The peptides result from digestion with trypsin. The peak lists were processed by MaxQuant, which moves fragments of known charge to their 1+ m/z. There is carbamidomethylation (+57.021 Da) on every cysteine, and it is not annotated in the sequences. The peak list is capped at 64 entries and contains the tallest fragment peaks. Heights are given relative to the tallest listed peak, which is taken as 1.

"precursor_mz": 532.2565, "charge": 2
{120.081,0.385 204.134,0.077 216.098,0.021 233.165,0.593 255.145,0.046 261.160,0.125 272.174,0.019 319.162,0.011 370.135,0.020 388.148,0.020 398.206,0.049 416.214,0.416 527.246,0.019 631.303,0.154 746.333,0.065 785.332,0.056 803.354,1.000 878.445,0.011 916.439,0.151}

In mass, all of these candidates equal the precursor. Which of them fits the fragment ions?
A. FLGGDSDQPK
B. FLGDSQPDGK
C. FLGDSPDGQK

B, peptide FLGDSQPDGK. Matched b and y ions per candidate: 4 for A, 8 for B and 5 for C.

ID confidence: 0.99
Labelled peaks: 204.134 (y2) | 319.162 (y3) | 416.214 (y4) | 631.303 (y6) | 746.333 (y7) | 803.354 (y8) | 916.439 (y9) | 261.160 (b2) | 398.206 (y4-H2O) | 527.246 (y5-NH3) | 233.165 (a2) | 216.098 (internal SQ) | 388.148 (internal GDSQ) | 120.081 (imm. F)